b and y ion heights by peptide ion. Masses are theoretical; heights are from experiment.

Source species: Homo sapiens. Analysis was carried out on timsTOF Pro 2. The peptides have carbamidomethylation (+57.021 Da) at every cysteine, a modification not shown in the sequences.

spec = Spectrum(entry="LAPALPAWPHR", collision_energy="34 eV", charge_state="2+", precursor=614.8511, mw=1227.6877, ions=[(353.218,565,"b4"),(409.231,476,"y3"),(563.355,660,"b6"),(595.310,999,"y4"),(666.347,327,"y5"),(763.400,916,"y6"),(876.484,196,"y7"),(947.521,387,"y8"),(1044.574,701,"y9")])

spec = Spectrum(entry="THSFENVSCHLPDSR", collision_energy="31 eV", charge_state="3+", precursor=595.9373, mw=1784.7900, ions=[(239.114,455,"b2"),(262.151,349,"y2"),(326.146,504,"b3"),(358.654,548,"b6^2"),(442.706,637,"y7^2"),(474.231,999,"y4"),(486.222,460,"y8^2"),(587.315,650,"y5"),(600.249,774,"b10^2"),(656.791,296,"b11^2"),(657.299,398,"y11^2"),(716.300,305,"b6"),(724.374,623,"y6"),(730.833,447,"y12^2"),(762.830,597,"b13^2"),(774.349,813,"y13^2"),(815.368,239,"b7"),(884.404,553,"y7"),(902.400,380,"b8"),(971.436,340,"y8"),(1062.431,40,"b9"),(1070.505,296,"y9"),(1184.548,274,"y10")])

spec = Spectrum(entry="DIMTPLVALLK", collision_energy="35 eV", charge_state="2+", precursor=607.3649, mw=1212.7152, ions=[(229.118,800,"b2"),(360.159,465,"b3"),(373.281,616,"y3"),(444.318,561,"y4"),(543.386,513,"y5"),(656.471,999,"y6"),(753.523,445,"y7"),(854.571,233,"y8"),(954.533,404,"b9"),(985.611,322,"y9")])